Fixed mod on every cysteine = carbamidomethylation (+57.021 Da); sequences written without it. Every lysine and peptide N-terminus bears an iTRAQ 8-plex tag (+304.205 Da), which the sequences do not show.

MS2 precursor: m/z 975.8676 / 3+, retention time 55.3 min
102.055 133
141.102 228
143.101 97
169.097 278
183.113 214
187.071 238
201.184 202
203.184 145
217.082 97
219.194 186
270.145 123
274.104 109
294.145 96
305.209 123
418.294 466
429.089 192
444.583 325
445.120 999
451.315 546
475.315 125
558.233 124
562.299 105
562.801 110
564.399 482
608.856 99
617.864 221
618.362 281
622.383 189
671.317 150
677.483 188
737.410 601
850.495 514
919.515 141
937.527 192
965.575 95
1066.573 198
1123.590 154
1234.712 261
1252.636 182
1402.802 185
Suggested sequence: LGFDISEGEVTAPAPATCQILK, 99%
Elemental formula: C116[13C]14H213N31[15N]2O40S | Monoisotopic mass: 2924.5779 Da | Mass error: +1.1 ppm | Bonds covered: 15 of 21 | Neutral mass: 2924.581 Da | Order taken from the database: V10-A12, P13-A14, P15-T17, C18-Q19
Identified fragments: 102.055 (imm(E)), 141.102 (int(AP-CO)), 169.097 (int(AP)), 187.071 (int(EG)), 217.082 (int(SE)), 270.145 (int(TAP)), 274.104 (int(SEG)), 305.209 (cleaved tag), 418.294 (b1+), 451.315 (y1+), 475.315 (b2+), 558.233 (int(PATCQ)), 564.399 (y2+), 608.856 (y8-H2O++), 617.864 (y8++), 618.362 (y8++ 13C), 622.383 (b3+), 671.317 (int(PATCQI)), 677.483 (y3+), 737.410 (b4+), 850.495 (b5+), 919.515 (b6-H2O+), 937.527 (b6+), 965.575 (y5+), 1066.573 (b7+), 1123.590 (b8+), 1234.712 (y8+), 1252.636 (b9+), 1402.802 (y10+)

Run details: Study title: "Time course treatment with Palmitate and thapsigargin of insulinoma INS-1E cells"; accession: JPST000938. Origin (species): Rattus rattus. The sample: material: INS-1E insulinoma cells; strain: INS-1E. Protein digestion was performed with trypsin. Spectra from LTQ Orbitrap Velos, fragmentation method HCD.